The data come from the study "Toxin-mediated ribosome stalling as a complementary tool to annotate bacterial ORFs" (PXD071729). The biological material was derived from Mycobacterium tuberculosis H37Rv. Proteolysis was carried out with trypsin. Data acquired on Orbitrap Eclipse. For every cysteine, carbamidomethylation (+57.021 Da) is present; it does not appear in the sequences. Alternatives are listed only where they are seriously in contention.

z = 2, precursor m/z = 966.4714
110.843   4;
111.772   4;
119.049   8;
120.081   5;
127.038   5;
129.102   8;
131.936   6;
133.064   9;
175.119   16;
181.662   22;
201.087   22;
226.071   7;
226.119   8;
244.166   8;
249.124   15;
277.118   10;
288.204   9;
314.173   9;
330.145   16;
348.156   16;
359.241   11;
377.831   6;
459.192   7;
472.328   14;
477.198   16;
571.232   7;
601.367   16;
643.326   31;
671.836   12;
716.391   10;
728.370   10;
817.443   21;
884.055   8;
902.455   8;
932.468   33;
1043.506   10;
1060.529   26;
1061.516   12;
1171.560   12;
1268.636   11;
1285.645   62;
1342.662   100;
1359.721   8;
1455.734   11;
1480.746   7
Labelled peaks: y1 = 175.119, y2 = 288.204, y3 = 359.241, y4 = 472.328, y5 = 601.367, y6 = 716.391, y7 = 817.443, y8 = 932.468, y9 = 1060.529, y11 = 1285.645, y11++ = 643.326, y12 = 1342.662, y12++ = 671.836, y13 = 1455.734, y13++ = 728.370, b2 = 277.118, b3 = 348.156, b4 = 477.198, y9-NH3 = 1043.506, y10-NH3 = 1171.560, b3-H2O = 330.145, b4-H2O = 459.192, a2 = 249.124, internal AE = 201.087, internal PQ = 226.119, internal AEL = 314.173, F immonium = 120.081
Putative peptide: EFAELGPQQDTDELAIR
Match confidence: near certain
Other possibilities: none
Molecular formula: C83H130N22O31
Intensity explained: 78%
Cleavages seen: 14 of 16
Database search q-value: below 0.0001
Taxon: Mycobacterium tuberculosis